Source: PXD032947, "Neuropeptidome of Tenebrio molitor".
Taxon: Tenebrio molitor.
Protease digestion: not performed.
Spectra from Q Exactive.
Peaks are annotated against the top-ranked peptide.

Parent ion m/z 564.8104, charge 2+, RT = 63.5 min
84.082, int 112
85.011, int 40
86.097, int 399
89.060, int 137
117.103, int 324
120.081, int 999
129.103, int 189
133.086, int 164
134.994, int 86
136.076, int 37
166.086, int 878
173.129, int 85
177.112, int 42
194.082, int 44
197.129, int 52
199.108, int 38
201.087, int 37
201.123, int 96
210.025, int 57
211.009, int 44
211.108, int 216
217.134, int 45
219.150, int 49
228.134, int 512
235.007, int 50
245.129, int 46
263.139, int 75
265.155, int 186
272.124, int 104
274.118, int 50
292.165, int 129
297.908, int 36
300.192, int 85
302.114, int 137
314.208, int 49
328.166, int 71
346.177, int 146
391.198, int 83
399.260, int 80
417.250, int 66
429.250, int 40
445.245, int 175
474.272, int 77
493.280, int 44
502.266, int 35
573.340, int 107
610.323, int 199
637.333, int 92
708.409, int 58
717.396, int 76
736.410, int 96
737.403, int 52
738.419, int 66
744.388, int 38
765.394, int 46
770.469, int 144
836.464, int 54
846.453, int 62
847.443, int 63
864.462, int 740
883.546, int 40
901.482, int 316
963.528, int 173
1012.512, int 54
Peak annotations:
ion	m/z
y1 +F	166.086
y2 +V	265.155
y5 +PTF	610.323
y6 +K	738.419
y7 +Y	901.482
b2 +VQ	228.134
b3 +Y	391.198
b6 +KPT	717.396
b7 +F	864.462
b8 +V	963.528
y8-NH3	1012.512
b2-NH3	211.108
b4-NH3	502.266
b7-H2O	846.453
b7-NH3	847.443
a7	836.464
PT internal	199.108
YK internal	292.165
PTF-H2O internal	328.166
PTF internal	346.177
PTFV internal	445.245
KPTF internal	474.272
immonium K-NH3	84.082
immonium F	120.081
immonium Y	136.076
Possible peptides:
* VQYKPTFVF, probability 99%
Molecular formula: C57H81N11O13 | Intensity explained: 62% | Backbone bonds with an ion: 6 of 8 | From protein: AMP-dependent synthetase/ligase domain-containing protein (GEV33_008988, A0A8J6LB33)